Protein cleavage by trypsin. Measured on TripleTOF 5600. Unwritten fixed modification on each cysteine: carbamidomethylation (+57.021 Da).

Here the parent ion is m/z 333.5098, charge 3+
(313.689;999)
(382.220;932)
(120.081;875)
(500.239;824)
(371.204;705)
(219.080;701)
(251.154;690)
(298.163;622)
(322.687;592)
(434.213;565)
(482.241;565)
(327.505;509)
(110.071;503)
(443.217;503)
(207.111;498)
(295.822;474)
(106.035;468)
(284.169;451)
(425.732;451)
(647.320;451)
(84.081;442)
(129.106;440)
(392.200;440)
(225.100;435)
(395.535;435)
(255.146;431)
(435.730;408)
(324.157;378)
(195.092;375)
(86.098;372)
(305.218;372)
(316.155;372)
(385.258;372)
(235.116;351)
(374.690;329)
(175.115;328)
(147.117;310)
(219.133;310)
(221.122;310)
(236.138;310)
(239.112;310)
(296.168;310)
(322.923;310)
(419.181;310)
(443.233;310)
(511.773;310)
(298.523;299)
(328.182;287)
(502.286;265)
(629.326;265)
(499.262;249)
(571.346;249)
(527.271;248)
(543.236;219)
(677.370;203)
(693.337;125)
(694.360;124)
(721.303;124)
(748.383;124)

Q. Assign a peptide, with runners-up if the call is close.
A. LHTFESHK
How sure: 98%
Also possible: none found

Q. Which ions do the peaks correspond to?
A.
  284.169 y2 +HK
  371.204 y3 +S
  500.239 y4 +E
  647.320 y5 +F
  324.157 y5^2
  374.690 y6^2 +T
  443.217 y7^2 +H
  251.154 b2 +LH
  499.262 b4 +TF
  482.241 y4-H2O
  434.213 y7-H2O^2
  327.505 precursor-H2O^3
  84.081 immonium K-NH3
  86.098 immonium L/I
  110.071 immonium H
  120.081 immonium F

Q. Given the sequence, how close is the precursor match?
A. The deviation from the calculated m/z of 333.5067 is +9.4 ppm.

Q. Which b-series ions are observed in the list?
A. b2 and b4.